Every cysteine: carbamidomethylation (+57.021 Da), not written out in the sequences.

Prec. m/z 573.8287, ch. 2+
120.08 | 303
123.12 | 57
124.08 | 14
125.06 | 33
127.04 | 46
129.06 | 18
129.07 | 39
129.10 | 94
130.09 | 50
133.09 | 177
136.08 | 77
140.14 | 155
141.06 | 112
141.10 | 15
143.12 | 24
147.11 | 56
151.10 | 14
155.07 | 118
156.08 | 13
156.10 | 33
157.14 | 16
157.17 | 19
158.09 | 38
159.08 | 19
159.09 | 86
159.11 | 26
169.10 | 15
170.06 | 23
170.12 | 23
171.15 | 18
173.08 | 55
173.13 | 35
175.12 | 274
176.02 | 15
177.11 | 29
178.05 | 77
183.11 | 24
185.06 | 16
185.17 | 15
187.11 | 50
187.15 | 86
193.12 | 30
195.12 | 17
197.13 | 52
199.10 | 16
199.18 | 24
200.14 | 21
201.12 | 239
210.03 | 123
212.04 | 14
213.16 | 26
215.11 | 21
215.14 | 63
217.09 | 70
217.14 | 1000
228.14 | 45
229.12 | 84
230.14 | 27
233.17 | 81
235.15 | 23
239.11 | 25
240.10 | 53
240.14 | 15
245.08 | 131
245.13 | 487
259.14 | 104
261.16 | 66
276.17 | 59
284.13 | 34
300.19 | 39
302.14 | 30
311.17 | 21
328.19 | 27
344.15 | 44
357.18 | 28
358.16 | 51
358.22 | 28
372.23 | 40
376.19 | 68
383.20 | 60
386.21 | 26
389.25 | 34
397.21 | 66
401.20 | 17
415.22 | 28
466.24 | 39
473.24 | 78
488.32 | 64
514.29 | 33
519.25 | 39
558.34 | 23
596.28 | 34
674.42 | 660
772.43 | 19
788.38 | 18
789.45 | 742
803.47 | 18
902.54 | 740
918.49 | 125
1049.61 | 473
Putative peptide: PFIDVSVITR, 0.99
Modified residues: none; Precursor mass error: -1.4 ppm; Share of listed intensity explained: 68%; Backbone bonds with an ion: 7 of 9; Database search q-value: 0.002; Protein match: Intermembrane lipid transfer protein VPS13C (VPS13C, Q709C8); Residues: 3239-3248; Organism: Homo sapiens; Observed mass: 1145.643 Da; Residues whose order the peaks leave open: V5-V7
Peak labels: 120.08 is F immonium, 158.09 is y1-NH3, 159.11 is int. VS-CO, 169.10 is int. VS-H2O, 175.12 is y1, 185.17 is int. VI-CO, 187.11 is int. VS, 187.15 is int. IT-CO, 197.13 is int. IT-H2O, 201.12 is int. ID-CO, 213.16 is int. VI, 215.11 is int. DV, 215.14 is int. IT, 217.14 is a2, 229.12 is int. ID, 233.17 is int. FI-CO, 245.13 is b2, 259.14 is y2-NH3, 261.16 is int. FI, 276.17 is y2, 284.13 is int. DVS-H2O, 300.19 is int. SVI, 302.14 is int. DVS, 328.19 is int. IDV, 358.22 is b3, 372.23 is y3-NH3, 376.19 is int. FID, 389.25 is y3, 401.20 is int. DVSV, 415.22 is int. IDVS, 473.24 is b4, 674.42 is y6, 772.43 is y7-NH3, 789.45 is y7, 902.54 is y8, 1049.61 is y9

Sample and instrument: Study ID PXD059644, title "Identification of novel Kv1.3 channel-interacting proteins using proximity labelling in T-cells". Material from Homo sapiens was analysed. Sample conditions: strain: Jurkat clone E6-1; material: cells; medium: RPMI-1640 with 10% FBS. Protease: trypsin. The spectra were recorded on Q Exactive. These are deconvoluted peaks, so an ion of higher charge, the precursor included, can appear at its 1+ m/z.